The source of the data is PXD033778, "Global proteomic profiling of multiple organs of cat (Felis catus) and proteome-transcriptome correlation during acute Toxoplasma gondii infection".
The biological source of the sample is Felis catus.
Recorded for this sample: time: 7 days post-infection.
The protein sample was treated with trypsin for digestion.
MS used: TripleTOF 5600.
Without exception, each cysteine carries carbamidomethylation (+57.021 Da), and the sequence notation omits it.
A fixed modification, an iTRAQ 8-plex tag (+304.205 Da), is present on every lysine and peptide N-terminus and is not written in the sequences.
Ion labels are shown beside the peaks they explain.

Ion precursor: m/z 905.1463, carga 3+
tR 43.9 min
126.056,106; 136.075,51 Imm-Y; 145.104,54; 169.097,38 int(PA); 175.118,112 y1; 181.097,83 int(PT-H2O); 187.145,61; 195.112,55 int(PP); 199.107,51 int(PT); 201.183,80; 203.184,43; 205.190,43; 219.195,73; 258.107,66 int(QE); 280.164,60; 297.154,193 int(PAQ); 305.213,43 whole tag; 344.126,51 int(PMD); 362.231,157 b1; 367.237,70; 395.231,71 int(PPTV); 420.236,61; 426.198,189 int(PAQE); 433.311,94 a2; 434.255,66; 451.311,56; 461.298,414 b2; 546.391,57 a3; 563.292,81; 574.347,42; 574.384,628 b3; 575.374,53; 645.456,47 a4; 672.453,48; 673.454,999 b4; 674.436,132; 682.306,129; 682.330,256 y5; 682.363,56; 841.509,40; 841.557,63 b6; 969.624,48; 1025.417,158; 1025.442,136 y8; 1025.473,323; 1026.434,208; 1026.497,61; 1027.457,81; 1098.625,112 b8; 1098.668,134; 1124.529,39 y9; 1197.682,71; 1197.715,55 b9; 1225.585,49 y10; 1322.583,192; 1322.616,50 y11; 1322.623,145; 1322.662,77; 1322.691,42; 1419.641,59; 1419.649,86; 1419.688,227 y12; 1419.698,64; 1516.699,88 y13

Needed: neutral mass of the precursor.
Computed: 2712.417 Da. Method: (m/z − 1.00728) × 3.

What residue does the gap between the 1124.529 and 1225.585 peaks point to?
The two peaks differ by 101.056; this matches threonine (T), residue mass 101.048.

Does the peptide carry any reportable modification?
No reportable modification.

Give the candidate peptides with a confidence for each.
{"GVIVPAQEVPPPTVPMDYSWAR": "very strong"}

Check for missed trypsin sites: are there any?
No missed sites.

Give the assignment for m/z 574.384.
The peak at m/z 574.384 comes from b3, that is, the first 3 residues (GVI), charge 1+.

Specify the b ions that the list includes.
b1, b2, b3, b4, b6, b8 and b9.

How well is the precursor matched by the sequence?
That is an error of -3.0 ppm, since the calculated m/z is 905.1490.